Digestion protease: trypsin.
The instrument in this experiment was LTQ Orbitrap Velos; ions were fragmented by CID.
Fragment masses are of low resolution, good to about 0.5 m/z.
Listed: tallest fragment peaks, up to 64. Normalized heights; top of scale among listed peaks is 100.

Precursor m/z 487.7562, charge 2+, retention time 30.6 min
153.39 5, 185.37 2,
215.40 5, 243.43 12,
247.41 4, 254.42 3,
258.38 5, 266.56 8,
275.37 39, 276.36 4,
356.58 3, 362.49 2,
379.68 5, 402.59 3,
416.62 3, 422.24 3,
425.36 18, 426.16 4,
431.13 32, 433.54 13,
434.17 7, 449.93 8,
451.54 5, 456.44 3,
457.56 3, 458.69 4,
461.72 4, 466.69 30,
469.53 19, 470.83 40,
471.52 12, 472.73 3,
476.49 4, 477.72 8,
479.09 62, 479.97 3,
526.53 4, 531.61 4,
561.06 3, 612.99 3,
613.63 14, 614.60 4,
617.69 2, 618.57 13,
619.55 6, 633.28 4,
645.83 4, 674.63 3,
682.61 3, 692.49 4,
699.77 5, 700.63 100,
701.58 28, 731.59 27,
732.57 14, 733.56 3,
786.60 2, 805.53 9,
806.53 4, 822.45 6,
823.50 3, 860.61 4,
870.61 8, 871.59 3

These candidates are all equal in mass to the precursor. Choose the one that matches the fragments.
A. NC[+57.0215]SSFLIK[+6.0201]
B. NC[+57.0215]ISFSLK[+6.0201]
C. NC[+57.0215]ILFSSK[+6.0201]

Choose A, NC[+57.0215]SSFLIK[+6.0201]. Counting the matched b and y ions gives 11 for A, 7 for B and 6 for C.

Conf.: 99%
Labelled peaks: 153.39 is y1, 247.41 is a2, 258.38 is b2-17, 266.56 is y2, 275.37 is b2, 379.68 is y3, 431.13 is y7^2, 479.09 is p-18^2, 526.53 is y4, 613.63 is y5, 614.60 is y5 iso1, 682.61 is y6-18, 692.49 is b6-17, 700.63 is y6, 701.58 is y6 iso1, 805.53 is b7-17, 806.53 is b7-17 iso1, 822.45 is b7, 823.50 is b7 iso1, 860.61 is y7